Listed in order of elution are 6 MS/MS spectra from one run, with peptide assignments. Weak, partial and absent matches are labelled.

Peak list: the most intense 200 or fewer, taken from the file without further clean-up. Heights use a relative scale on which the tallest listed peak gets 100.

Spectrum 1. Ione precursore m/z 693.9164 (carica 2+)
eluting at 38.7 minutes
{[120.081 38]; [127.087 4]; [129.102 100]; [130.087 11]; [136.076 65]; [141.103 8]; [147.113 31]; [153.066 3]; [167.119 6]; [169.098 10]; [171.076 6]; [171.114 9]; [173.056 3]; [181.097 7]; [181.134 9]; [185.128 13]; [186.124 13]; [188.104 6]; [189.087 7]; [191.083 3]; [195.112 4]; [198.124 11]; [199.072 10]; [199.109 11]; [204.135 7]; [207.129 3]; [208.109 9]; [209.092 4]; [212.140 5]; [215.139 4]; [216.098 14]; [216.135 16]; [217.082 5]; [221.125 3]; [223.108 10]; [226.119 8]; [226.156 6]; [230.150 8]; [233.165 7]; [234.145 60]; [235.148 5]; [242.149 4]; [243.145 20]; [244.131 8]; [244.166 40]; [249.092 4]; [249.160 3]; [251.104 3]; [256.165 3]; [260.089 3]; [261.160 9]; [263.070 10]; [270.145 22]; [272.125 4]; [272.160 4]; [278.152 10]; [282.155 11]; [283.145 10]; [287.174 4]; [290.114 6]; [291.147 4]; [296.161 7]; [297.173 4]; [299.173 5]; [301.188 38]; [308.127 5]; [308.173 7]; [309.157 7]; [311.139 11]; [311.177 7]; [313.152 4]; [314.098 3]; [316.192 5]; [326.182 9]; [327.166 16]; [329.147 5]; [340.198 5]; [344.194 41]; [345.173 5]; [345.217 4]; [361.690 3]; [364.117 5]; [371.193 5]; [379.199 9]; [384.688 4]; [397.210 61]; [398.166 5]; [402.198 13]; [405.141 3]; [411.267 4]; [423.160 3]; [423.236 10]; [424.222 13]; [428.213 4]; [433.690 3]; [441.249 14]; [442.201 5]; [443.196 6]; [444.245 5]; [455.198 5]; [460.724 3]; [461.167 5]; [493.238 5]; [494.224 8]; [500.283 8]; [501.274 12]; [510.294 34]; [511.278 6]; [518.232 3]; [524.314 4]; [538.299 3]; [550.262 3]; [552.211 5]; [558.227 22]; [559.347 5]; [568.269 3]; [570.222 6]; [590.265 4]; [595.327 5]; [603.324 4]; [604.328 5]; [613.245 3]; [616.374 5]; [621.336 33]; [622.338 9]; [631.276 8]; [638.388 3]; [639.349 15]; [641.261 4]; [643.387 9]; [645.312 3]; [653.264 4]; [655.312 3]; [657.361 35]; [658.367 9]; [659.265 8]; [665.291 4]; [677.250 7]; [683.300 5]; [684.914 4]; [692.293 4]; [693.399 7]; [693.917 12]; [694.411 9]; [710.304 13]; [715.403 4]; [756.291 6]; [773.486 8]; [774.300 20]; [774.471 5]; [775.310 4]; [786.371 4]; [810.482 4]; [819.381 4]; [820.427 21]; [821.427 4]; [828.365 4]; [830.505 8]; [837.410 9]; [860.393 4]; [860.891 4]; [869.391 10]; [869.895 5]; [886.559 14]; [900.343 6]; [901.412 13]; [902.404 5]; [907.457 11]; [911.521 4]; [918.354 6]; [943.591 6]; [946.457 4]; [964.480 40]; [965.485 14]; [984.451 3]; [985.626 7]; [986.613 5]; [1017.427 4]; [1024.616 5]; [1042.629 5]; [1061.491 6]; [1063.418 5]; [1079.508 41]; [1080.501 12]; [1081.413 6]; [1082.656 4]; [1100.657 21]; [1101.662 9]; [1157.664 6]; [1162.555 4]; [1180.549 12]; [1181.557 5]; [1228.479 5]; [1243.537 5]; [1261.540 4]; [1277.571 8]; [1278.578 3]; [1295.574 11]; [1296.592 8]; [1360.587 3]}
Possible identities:
- (cam)-TKDVLTITLTPK	30%
- TK(cam)DVLTITLTPK	10%
- something unlisted	60%
The peaks do not settle the modification site.
Observed mass: 1385.818 Da
Peak labels, assuming the first:
- 129.102: y1-H2O
- 244.166: y2
- 147.113: y1
- 270.145: b2-NH3
- 1100.657: y10
- 886.559: y8
- 402.198: b3
- 693.917: precursor^2
- 501.274: b4
- 130.087: y1-NH3
- 1101.662: y10 isotope
- 773.486: y7
- 985.626: y9
- 226.156: y2-H2O
- 1024.616: b9-H2O
- 559.347: y5
- 1042.629: b9
- 911.521: b8-H2O
- 345.217: y3
- 684.914: precursor-H2O^2
- 810.482: b7-H2O
- 715.403: b6
- 1082.656: y10-H2O
- 287.174: b2

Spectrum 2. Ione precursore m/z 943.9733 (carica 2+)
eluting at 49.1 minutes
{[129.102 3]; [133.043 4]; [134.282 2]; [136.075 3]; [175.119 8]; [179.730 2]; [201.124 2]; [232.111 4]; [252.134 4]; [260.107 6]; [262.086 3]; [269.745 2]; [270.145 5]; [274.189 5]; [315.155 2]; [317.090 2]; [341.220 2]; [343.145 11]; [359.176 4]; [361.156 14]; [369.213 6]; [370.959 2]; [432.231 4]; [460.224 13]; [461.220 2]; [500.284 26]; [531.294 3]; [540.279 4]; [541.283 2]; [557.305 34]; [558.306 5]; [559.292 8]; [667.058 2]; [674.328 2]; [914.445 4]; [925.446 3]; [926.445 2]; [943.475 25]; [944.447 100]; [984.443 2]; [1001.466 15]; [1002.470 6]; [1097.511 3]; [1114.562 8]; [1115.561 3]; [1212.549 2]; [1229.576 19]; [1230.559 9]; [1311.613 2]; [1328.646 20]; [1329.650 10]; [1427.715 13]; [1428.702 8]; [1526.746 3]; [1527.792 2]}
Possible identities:
- VTC(cam)VVVDISQNDPE(cam)VR	55%
- VTC(cam)VVVDISQND(cam)PEVR	20%
- something unlisted	25%
The peaks do not settle the modification site.
Observed mass: 1885.932 Da
Peak labels, assuming the first:
- 557.305: y4
- 1328.646: y11
- 1229.576: y10
- 1001.466: y8
- 361.156: b3
- 460.224: b4
- 1427.715: y12
- 343.145: b3-H2O
- 1329.650: y11 isotope
- 1114.562: y9
- 559.292: b5
- 175.119: y1
- 260.107: int(C(cam)V)
- 1002.470: y8 isotope
- 558.306: y4 isotope
- 274.189: y2
- 540.279: y4-NH3
- 232.111: int(C(cam)V-CO)
- 359.176: int(C(cam)VV)
- 133.043: immonium C(cam)
- 914.445: y7
- 432.231: a4
- 1115.561: y9 isotope
- 262.086: int(TC(cam))
- 531.294: a5
- 1311.613: y11-NH3
- 201.124: b2
- 1212.549: y10-NH3
- 984.443: y8-NH3
- 541.283: y4-NH3 isotope

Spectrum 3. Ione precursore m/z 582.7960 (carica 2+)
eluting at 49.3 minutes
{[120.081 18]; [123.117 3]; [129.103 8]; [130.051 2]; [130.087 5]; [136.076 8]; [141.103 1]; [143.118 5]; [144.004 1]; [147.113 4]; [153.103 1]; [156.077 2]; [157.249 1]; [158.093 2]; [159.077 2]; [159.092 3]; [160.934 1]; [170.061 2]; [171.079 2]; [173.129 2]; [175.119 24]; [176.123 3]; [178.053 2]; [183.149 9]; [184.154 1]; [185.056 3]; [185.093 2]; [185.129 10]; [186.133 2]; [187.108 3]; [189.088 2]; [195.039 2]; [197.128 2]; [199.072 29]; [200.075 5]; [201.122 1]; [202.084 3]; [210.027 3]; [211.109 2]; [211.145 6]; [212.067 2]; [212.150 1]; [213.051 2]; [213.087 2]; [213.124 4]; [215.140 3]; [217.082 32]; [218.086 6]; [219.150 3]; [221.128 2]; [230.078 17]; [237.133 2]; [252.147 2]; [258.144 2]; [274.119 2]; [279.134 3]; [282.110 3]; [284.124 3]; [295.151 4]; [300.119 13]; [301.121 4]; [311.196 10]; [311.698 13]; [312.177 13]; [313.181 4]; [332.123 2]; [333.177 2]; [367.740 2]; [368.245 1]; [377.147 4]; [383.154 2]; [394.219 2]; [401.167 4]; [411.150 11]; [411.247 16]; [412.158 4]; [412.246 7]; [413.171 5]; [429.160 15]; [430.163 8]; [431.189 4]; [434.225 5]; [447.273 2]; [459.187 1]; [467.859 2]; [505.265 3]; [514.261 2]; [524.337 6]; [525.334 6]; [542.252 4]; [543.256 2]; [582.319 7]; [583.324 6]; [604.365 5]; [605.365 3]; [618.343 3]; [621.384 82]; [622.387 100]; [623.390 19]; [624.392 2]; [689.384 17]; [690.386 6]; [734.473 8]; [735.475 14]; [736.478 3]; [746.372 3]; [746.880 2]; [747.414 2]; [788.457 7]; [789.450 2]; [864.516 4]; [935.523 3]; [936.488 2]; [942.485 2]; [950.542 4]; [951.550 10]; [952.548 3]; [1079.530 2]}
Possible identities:
- DNFVALATGEK	90%
Chemical formula: C51H81N13O18
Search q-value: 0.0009
Source protein: Peptidyl-prolyl cis-trans isomerase B (PPIB, P23284)
Observed mass: 1163.577 Da
Peak labels:
- 120.081: immonium F
- 689.384: y7
- 230.078: b2
- 129.103: y1-H2O
- 788.457: y8
- 690.386: y7 isotope
- 434.225: y4
- 130.087: y1-NH3
- 147.113: y1
- 377.147: b3
- 618.343: y6
- 505.265: y5
- 202.084: a2
- 935.523: y9
- 258.144: y2-H2O
- 333.177: y3
- 213.051: b2-NH3
- 212.067: b2-H2O
- 459.187: b4-NH3

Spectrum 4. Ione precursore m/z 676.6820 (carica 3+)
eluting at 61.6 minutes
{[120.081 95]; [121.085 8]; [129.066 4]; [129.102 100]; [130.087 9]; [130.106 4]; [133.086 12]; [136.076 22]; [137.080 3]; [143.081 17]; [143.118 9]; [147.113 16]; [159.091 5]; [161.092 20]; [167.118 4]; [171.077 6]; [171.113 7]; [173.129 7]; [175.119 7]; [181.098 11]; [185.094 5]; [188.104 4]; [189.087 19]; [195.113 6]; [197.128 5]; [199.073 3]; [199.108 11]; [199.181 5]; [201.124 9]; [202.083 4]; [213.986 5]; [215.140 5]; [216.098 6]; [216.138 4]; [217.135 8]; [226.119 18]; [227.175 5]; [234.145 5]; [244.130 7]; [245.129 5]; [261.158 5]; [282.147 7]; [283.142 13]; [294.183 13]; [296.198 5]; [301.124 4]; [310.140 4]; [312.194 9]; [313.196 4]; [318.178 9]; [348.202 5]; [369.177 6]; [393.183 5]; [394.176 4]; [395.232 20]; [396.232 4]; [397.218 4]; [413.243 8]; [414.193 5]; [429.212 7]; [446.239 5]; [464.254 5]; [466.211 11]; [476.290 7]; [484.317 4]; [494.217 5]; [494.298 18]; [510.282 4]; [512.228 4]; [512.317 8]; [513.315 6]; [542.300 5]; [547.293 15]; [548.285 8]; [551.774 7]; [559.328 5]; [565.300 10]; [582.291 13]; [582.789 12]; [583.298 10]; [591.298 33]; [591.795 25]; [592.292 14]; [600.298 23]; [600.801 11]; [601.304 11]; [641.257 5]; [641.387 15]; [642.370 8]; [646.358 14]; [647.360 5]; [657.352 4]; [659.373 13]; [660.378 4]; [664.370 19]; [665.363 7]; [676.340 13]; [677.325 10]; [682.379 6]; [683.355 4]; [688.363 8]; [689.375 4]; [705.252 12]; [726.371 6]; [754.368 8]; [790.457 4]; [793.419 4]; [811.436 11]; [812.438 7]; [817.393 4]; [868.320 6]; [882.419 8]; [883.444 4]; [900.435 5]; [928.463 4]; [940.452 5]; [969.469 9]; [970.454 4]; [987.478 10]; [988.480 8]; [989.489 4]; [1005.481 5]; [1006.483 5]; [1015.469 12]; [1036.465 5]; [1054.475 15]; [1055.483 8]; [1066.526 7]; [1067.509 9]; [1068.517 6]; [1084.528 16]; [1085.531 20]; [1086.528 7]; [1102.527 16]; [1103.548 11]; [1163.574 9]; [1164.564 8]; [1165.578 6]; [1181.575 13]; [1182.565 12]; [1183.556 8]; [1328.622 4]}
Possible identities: unknown
Observed mass: 2027.024 Da

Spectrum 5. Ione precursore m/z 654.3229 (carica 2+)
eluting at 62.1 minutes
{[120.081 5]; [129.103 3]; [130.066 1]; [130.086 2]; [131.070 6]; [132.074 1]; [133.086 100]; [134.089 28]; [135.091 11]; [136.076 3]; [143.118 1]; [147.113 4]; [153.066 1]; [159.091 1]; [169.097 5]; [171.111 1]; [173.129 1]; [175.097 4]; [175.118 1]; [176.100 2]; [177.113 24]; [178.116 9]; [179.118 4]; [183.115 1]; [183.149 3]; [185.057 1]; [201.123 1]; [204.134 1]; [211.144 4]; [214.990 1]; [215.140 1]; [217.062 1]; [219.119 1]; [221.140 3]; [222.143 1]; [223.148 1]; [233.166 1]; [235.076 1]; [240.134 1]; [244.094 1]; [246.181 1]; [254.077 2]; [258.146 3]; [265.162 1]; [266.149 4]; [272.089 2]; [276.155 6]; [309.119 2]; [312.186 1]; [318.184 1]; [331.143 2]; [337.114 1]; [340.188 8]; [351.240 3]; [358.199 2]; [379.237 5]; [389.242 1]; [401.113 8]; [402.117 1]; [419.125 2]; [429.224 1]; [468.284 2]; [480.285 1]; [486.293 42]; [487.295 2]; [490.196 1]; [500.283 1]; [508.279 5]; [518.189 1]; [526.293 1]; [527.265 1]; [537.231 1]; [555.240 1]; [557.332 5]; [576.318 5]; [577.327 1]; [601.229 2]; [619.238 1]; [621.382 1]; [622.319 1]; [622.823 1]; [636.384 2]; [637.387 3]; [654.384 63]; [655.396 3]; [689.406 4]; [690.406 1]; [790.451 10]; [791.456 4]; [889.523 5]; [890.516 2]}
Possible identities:
- SN(-nh3)SM(ox)VTLGC(cam)LVK	70%
- something unlisted	30%
Observed mass: 1306.631 Da
Peak labels:
- 790.451: y7
- 401.113: b4-H2O
- 576.318: y5
- 889.523: y8
- 689.406: y6
- 791.456: y7 isotope
- 147.113: y1
- 129.103: y1-H2O
- 419.125: b4
- 601.229: b6-H2O
- 130.086: y1-NH3
- 272.089: b3
- 254.077: b3-H2O
- 246.181: y2
- 622.319: precursor-CH4SO^2
- 619.238: b6
- 518.189: b5
- 402.117: b4-H2O isotope
- 185.057: b2
- 690.406: y6 isotope
- 622.823: precursor-CH4SO^2 isotope
- 577.327: y5 isotope
- 490.196: a5
- 555.240: b6-CH4SO
- 244.094: a3

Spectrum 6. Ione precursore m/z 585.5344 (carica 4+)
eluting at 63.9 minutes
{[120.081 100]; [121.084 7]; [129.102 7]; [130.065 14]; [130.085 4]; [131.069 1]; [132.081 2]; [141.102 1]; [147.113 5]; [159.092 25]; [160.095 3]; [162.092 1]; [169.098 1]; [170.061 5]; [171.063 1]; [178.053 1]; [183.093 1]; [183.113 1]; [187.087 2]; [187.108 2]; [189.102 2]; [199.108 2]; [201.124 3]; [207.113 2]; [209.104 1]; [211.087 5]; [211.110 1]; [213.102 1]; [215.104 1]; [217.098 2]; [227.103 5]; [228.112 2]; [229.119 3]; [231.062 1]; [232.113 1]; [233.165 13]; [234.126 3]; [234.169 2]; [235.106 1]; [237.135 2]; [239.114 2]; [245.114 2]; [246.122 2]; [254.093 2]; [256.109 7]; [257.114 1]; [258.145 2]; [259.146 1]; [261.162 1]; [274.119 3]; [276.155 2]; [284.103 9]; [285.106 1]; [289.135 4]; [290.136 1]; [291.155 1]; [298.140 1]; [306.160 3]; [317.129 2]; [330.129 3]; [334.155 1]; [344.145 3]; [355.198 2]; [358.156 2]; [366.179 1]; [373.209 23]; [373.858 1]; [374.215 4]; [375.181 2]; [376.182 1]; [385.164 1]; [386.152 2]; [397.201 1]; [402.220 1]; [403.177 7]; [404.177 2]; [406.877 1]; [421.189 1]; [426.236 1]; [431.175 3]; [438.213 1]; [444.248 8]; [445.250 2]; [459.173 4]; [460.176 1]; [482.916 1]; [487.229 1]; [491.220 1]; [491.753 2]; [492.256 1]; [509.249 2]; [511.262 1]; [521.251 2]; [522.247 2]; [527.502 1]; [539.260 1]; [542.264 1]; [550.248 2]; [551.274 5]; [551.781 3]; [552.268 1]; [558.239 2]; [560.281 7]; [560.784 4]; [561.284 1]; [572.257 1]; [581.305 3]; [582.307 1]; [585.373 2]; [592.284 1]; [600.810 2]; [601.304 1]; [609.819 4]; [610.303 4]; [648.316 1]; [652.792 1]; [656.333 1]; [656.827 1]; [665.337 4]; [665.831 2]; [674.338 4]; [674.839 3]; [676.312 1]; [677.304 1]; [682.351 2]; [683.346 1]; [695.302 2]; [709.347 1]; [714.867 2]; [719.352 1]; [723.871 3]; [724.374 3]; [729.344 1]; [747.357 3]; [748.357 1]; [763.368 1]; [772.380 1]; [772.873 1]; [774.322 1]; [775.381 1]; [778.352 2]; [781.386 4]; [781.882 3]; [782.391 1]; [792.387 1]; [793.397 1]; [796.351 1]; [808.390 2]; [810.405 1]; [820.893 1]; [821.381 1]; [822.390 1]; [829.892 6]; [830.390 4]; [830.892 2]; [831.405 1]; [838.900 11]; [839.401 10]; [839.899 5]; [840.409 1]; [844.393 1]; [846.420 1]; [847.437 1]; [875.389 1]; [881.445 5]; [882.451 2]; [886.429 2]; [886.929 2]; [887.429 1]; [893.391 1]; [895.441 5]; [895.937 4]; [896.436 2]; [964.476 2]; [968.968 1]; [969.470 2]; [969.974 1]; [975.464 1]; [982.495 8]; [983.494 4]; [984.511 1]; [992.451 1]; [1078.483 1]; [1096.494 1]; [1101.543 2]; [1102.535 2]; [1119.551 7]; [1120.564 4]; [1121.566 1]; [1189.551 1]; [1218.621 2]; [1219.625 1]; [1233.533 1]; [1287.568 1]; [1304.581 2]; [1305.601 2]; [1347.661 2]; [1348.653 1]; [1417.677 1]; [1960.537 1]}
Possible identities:
- FS(-h2o)WFIDDVEVHTAQTHAPEK	45%
- FSWFID(-h2o)DVEVHTAQTHAPEK	25%
- FSWFIDD(-h2o)VEVHTAQTHAPEK	5%
- something unlisted	25%
The peaks do not settle the modification site.
Observed mass: 2338.108 Da
Peak labels, assuming the first:
- 120.081: immonium F
- 159.092: immonium W
- 373.209: y3
- 233.165: int(FI-CO)
- 838.900: y15^2
- 839.401: y15^2 isotope
- 982.495: y9
- 444.248: y4
- 121.084: immonium F isotope
- 1119.551: y10
- 560.281: y10^2
- 256.109: int(S(-h2o)W)
- 403.177: b3
- 129.102: y1-H2O
- 829.892: y15-H2O^2
- 227.103: int(PE)
- 881.445: y8
- 839.899: y15^2 2nd isotope
- 147.113: y1
- 551.274: y10-H2O^2
- 895.441: y16^2
- 459.173: int(DDVE)
- 895.937: y16^2 isotope
- 674.338: y12^2
- 830.390: y15-H2O^2 isotope
- 560.784: y10^2 isotope
- 781.386: y14^2
- 1120.564: y10 isotope
- 374.215: y3 isotope
- 983.494: y9 isotope
- 665.337: y6-NH3
- 609.819: y11^2
- 130.085: y1-NH3
- 229.119: int(ID)
- 344.145: int(IDD)
- 306.160: int(WF-CO)
- 781.882: y14^2 isotope
- 723.871: y13^2
- 724.374: y13^2 isotope
- 201.124: int(ID-CO)
- 160.095: immonium W isotope
- 674.839: y12^2 isotope
- 330.129: int(DDV)
- 581.305: y5
- 355.198: y3-H2O
- 682.351: y6
- 189.102: a2
- 234.169: int(FI-CO) isotope
- 199.108: int(PE-CO)
- 375.181: a3
- 1218.621: y11
- 882.451: y8 isotope
- 491.753: y9^2
- 896.436: y16^2 2nd isotope
- 237.135: int(VH)
- 276.155: y2
- 830.892: y15-H2O^2 2nd isotope
- 404.177: b3 isotope
- 886.429: y16-H2O^2
- 217.098: b2
- 714.867: y13-H2O^2
- 1102.535: y10-NH3
- 969.470: y17^2 isotope
- 239.114: int(HT)
- 550.248: b4
- 600.810: y11-H2O^2
- 1347.661: y12
- 886.929: y16-H2O^2 isotope
- 964.476: y9-H2O
- 187.108: y3^2
- 1101.543: y10-H2O
- 445.250: y4 isotope
- 521.251: y14^3
- 778.352: b6
- 522.247: a4
- 258.145: y2-H2O
- 228.112: int(S(-h2o)W-CO)
- 231.062: int(DD)
- 772.873: y14-NH3^2
- 782.391: y14^2 2nd isotope
- 601.304: y11-NH3^2
- 772.380: y14-H2O^2
- 215.104: int(DV)
- 291.155: y5^2
- 1348.653: y12 isotope
- 968.968: y17^2
- 810.405: y7
- 482.916: y13^3
- 1219.625: y11 isotope
- 261.162: int(FI)
- 373.858: y10^3
- 298.140: int(APE)
- 385.164: b3-H2O
- 334.155: int(WF)
- 169.098: int(AP)
- 492.256: y9^2 isotope
- 366.179: int(EVH)
- 1121.566: y10 2nd isotope
- 257.114: int(S(-h2o)W) isotope
- 893.391: b7
- 875.389: b7-H2O
- 406.877: y11^3
- 209.104: int(HA)
- 887.429: y16-H2O^2 2nd isotope
- 460.176: int(DDVE) isotope
- 561.284: y10^2 2nd isotope
- 397.201: y7-NH3^2
- 426.236: y4-H2O
- 792.387: y7-H2O
- 992.451: b8
- 969.974: y17^2 2nd isotope
- 582.307: y5 isotope
- 793.397: y7-H2O isotope
- 141.102: int(AP-CO)

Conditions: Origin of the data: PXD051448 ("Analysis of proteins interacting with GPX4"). The sample was sourced from Homo sapiens. Conditions of this sample: strain: A375; material: cell lysate; genotype: overexpression of Flag-GPX4; extract: anti-Flag immunoprecipitation. The digestion used trypsin. Which instrument and fragmentation? LTQ Orbitrap and HCD.